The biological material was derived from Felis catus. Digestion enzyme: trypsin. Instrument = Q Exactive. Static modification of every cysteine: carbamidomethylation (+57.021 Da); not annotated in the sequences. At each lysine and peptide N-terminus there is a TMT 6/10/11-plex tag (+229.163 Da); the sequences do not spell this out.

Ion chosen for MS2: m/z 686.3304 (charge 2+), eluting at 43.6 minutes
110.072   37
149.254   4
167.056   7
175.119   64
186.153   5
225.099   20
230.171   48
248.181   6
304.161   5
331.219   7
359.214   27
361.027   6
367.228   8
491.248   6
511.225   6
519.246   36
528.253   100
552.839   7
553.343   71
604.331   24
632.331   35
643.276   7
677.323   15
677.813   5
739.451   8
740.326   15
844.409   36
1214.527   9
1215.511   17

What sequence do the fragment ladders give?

Taking the precursor at m/z 686.3304 with its charge of 2+, we get a neutral mass of 1370.646 Da.

y-ion ladder, read starting at the C-terminus, from H2O plus a proton (19.018):
y1 175.119: +156.101 = R
y2 304.161: +129.042 = E
y4 528.253: +224.092 = a gap that could be H + S
y5 643.276: +115.023 = perhaps D
y6 740.326: +97.050 = P
What is left from the last y ion to MH+: 631.33 = a gap that this step does not resolve

Reading from the N-terminal end, the b series starts at a proton (1.007):
b1 359.214: +358.207 = E with the terminal +229.16
b2 519.246: +160.032 = C(+57.02)
b3 632.331: +113.085 = L/I
b5 844.409: +212.078 = a gap that could be D + P

So far the sequence reads ECLP[gap 115.023][gap 224.092]ER, with masses in place of the unread parts. I and L are not distinguished.

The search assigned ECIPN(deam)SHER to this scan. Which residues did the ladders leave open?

115.023 = N(deam) (calculated 115.027)
224.092 = SH (calculated 224.091)
Whole peptide: calculated 1370.645 Da, measured 1370.646.

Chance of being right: 0.99
Interpreted peaks: y1 175.119, y2 304.161, y4 528.253, y5 643.276, y6 740.326, b1 359.214, b2 519.246, b3 632.331, b5 844.409, y4-NH3 511.225, a1 331.219, a2 491.248, a3 604.331, prec-H2O^2 677.323, prec-NH3^2 677.813, internal SH 225.099, immonium H 110.072, cleaved tag 230.171